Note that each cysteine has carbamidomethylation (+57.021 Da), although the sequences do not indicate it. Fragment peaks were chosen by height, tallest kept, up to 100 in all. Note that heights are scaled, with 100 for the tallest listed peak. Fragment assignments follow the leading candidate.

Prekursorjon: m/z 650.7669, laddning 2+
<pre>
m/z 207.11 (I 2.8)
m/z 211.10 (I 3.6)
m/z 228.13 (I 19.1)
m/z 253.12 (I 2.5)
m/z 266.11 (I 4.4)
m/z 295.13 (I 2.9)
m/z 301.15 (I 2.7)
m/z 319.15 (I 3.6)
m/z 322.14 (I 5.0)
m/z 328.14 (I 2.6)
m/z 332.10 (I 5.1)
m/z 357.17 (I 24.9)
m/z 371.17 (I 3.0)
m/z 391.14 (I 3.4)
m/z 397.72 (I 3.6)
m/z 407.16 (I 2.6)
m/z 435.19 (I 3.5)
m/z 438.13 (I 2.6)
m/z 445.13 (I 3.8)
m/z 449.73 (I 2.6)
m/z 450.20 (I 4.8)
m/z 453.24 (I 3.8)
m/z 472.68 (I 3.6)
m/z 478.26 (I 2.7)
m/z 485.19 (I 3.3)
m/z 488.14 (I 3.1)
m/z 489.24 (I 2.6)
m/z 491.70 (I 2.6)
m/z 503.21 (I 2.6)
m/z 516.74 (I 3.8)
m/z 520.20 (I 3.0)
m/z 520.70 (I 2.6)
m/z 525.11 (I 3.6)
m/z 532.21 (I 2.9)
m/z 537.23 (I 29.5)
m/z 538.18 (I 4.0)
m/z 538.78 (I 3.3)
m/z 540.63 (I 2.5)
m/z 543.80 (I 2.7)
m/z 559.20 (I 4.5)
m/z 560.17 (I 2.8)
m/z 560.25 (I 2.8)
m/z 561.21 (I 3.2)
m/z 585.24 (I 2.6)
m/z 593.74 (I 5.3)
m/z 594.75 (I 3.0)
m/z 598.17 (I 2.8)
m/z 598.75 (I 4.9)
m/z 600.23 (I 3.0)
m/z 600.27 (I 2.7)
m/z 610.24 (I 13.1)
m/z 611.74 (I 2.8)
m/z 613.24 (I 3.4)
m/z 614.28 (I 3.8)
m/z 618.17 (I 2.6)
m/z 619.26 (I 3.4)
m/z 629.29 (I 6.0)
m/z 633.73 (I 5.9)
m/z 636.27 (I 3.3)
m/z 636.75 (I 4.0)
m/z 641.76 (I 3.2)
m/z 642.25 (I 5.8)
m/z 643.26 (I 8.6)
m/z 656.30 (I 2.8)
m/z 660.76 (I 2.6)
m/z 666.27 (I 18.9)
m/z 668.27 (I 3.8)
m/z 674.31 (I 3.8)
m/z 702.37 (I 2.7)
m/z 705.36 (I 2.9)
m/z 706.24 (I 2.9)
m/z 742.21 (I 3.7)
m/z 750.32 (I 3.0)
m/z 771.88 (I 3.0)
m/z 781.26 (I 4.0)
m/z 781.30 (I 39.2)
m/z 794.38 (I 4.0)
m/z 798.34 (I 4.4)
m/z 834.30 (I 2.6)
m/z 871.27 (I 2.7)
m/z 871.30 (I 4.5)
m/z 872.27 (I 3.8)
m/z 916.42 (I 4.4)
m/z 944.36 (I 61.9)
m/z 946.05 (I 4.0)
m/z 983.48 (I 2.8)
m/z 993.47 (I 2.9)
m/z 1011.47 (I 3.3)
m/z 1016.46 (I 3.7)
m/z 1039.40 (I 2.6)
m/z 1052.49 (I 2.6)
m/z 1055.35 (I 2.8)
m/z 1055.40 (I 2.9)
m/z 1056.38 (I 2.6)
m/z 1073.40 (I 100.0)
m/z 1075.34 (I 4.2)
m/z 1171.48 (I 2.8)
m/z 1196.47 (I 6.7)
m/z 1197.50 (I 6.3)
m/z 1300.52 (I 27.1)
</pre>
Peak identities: 450.20 y4; 537.23 y5 +S; 666.27 y6 +E; 781.30 y7 +D; 944.36 y8 +Y; 472.68 y8++; 1073.40 y9 +E; 593.74 y10++ +I; 228.13 b2 +NI; 357.17 b3 +E; 301.15 y3-H2O; 520.20 y5-NH3; 1055.40 y9-H2O; 1056.38 y9-NH3; 585.24 y10-NH3++; 503.21 b4-NH3; 834.30 b7-NH3; 641.76 p-H2O++; 642.25 p-NH3++; 1300.52 p; 332.10 int DES
Sequences that fit: {"NIEYDESMDGK": "99%"}
Elemental formula: C53H81N13O23S; Matched intensity: 56%; Bond coverage: 7 of 10; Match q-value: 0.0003; Stretches of unproven order: M8-K11

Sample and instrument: Digest: trypsin.